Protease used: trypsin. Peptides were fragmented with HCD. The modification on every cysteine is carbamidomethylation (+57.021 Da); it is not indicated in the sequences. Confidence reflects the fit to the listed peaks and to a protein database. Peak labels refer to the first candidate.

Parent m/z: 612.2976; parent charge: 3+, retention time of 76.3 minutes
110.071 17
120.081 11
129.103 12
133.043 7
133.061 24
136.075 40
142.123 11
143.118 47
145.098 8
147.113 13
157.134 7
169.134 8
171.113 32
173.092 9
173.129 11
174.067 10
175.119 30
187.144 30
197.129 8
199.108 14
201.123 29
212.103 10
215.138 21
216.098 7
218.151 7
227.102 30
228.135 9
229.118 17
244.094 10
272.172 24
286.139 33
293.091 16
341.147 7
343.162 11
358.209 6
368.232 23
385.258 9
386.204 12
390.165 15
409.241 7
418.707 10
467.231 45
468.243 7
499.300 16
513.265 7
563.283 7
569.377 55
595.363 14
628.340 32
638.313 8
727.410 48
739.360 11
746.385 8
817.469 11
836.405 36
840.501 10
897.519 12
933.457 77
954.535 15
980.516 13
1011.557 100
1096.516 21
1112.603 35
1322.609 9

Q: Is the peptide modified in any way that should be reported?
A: None.

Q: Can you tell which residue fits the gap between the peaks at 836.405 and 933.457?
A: The observed gap, 97.052, agrees with the residue mass of proline (P), 97.053.

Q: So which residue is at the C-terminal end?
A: Arginine, R.

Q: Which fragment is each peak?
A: 175.119 y1, 638.313 y4, 836.405 y6, 418.707 y6^2+, 933.457 y7, 467.231 y7^2+, 1322.609 y10, 171.113 b2, 286.139 b3, 513.265 b5, 739.360 b7, 1096.516 b10, 143.118 a2, 341.147 internal NPE, 343.162 internal DLN, 390.165 internal PEY, 110.071 imm. H, 136.075 imm. Y

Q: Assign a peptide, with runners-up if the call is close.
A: AVDLNPEYPPTYYHR
Confidence: very high
Alternatives: -

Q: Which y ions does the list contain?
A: y1, y4, y6, y7 and y10.

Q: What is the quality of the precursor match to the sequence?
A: The m/z calculates to 612.2968, so the error is +1.3 ppm.

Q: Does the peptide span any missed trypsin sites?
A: It has none.

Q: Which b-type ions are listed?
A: b2, b3, b5, b7 and b10.